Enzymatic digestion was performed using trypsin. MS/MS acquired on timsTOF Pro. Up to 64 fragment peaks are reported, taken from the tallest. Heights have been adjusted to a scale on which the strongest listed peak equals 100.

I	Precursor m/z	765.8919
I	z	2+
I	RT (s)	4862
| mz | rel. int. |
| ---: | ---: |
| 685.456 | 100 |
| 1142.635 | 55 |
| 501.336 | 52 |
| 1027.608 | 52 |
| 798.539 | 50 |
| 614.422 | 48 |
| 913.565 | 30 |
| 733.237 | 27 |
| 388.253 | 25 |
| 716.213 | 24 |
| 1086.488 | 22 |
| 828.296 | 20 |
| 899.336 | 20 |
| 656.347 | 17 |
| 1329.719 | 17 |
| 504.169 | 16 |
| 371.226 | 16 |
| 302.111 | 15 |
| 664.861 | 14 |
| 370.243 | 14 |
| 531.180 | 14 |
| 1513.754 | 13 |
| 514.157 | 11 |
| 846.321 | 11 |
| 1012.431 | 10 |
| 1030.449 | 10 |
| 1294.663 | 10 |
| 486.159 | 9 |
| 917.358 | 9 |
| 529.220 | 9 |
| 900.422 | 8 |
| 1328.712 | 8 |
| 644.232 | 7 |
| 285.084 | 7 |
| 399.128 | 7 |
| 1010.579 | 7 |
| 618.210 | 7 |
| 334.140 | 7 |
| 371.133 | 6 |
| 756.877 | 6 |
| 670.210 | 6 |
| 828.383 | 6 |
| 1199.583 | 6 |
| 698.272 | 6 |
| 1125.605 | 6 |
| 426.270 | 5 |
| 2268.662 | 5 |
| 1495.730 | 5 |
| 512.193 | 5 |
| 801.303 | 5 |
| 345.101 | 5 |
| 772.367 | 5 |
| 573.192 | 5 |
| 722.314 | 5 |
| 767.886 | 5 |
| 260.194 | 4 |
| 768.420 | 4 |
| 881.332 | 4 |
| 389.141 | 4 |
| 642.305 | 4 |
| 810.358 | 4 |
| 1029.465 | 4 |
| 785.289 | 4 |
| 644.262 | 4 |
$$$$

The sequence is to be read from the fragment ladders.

The precursor sits at m/z 765.8919 with charge 2+, so the neutral mass is 1529.769 Da.

The y ions, taken from the C-terminus, build up from water plus a proton (19.018):
y2 260.194: +241.176 = tentatively K + L/I, order unknown
y3 388.253: +128.059 = Q
y4 501.336: +113.083 = L/I
y5 614.422: +113.086 = L/I
y6 685.456: +71.034 = A
y7 798.539: +113.083 = L/I
y8 913.565: +115.026 = D
y9 1027.608: +114.043 = N
y10 1142.635: +115.027 = D
y11 1328.712: +186.077 = W
The whole peptide (MH+) lies 202.06 above the last y ion, matching tentatively A + M, or D + S, order unknown

From the N-terminus, the b series, with one proton (1.007) as its origin:
b? 389.141: +388.134 = an open gap
b? 504.169: +115.028 = D
b? 618.210: +114.041 = N
b? 733.237: +115.027 = D
b? 846.321: +113.084 = L/I
b? 917.358: +71.037 = A
b? 1030.449: +113.091 = L/I

Combined: {202.06}WDNDLALLQ{241.176}. These steps give only the mass of each gap. Each L may be isoleucine.

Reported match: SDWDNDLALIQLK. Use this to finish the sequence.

202.06: SD, 202.059 by calculation
241.176: LK, 241.179 by calculation
The peptide's calculated mass is 1529.773 Da.

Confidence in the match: 0.99
Assigned peaks: 260.19 [y2], 302.11 [internal DW], 345.10 [internal DND], 370.24 [y3-H2O], 371.13 [b3-H2O], 371.23 [y3-NH3], 388.25 [y3], 389.14 [b3], 426.27 [internal ALIQ], 486.16 [b4-H2O], 501.34 [y4], 504.17 [b4], 531.18 [internal DWDN], 614.42 [y5], 618.21 [b5], 656.35 [y11-NH3²⁺], 664.86 [y11²⁺], 685.46 [y6], 716.21 [b6-NH3], 733.24 [b6], 756.88 [p-H2O²⁺], 798.54 [y7], 846.32 [b7], 913.57 [y8], 917.36 [b8], 1010.58 [y9-NH3], 1012.43 [b9-H2O], 1027.61 [y9], 1030.45 [b9], 1125.61 [y10-NH3], 1142.64 [y10], 1328.71 [y11]